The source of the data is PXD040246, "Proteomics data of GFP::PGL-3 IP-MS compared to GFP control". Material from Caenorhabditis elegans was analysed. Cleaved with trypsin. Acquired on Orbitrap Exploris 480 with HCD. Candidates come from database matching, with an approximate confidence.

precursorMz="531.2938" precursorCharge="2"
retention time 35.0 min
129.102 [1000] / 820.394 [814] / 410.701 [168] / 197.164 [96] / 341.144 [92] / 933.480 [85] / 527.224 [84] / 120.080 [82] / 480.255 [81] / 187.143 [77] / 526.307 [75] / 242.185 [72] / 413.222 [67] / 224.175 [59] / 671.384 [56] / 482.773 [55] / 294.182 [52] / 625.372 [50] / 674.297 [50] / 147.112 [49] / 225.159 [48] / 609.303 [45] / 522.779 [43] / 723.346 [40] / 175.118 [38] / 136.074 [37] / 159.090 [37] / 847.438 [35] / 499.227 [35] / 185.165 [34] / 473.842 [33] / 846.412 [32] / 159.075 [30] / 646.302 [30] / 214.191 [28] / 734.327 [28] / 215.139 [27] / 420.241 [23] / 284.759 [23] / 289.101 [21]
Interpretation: KLPNEWFK
Estimated probability: 99%
Also possible: none in contention
Elemental formula: C52H76N12O12; Explained intensity: 75%; From protein: Amine oxidase domain-containing protein (glf-1, G5ECS4); Location: 238-245; Precursor neutral mass: 1060.573 Da; Order not shown by the fragments: none
Labelled peaks:
129.102 [1000] y1-H2O / 820.394 [814] y6 / 410.701 [168] y6^2 / 197.164 [96] ? / 341.144 [92] PNE internal / 933.480 [85] y7 / 527.224 [84] PNEW internal / 120.080 [82] F immonium / 480.255 [81] y3 / 187.143 [77] ? / 526.307 [75] ? / 242.185 [72] b2 / 413.222 [67] ? / 224.175 [59] b2-H2O / 671.384 [56] ? / 482.773 [55] ? / 294.182 [52] y2 / 625.372 [50] ? / 674.297 [50] ? / 147.112 [49] y1 / 225.159 [48] b2-NH3 / 609.303 [45] y4 / 522.779 [43] p-NH3^2 / 723.346 [40] y5 / 175.118 [38] ? / 136.074 [37] ? / 159.090 [37] W immonium / 847.438 [35] ? / 499.227 [35] ? / 185.165 [34] ? / 473.842 [33] ? / 846.412 [32] ? / 159.075 [30] ? / 646.302 [30] ? / 214.191 [28] a2 / 734.327 [28] ? / 215.139 [27] ? / 420.241 [23] ? / 284.759 [23] ? / 289.101 [21] ?